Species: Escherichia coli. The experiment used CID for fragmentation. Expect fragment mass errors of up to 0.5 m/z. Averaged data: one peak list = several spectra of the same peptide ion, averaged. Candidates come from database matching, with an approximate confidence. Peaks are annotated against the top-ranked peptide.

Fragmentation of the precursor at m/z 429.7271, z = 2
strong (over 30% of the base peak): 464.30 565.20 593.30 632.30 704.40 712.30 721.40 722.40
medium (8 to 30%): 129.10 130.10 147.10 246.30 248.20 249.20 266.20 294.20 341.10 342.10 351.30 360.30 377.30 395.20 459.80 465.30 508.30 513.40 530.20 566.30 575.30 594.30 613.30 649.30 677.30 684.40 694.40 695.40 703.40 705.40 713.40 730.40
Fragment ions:
y1-H2O: 129.10
y1: 147.10
b2-H2O: 248.20
b2-NH3: 249.20
b2: 266.20
y2: 294.20
y3: 351.30
b3: 395.20
y4: 464.30
y4+i: 465.30
b4: 508.30
b5: 565.20
b5+i: 566.30
y5-H2O: 575.30
y5: 593.30
y5+i: 594.30
a6: 684.40
b6-H2O: 694.40
b6-NH3: 695.40
y6-H2O: 703.40
y6-NH3: 704.40
y6-NH3+i: 705.40
b6: 712.30
b6+i: 713.40
y6: 721.40
y6+i: 722.40
Sequence: HQELGFK [99%]
Intensity explained: 76%; Bonds covered: 6 of 6; From protein: Starvation-sensing protein RspA (rspA, P38104); Position in protein: 138-144; Residues the ladder does not order: none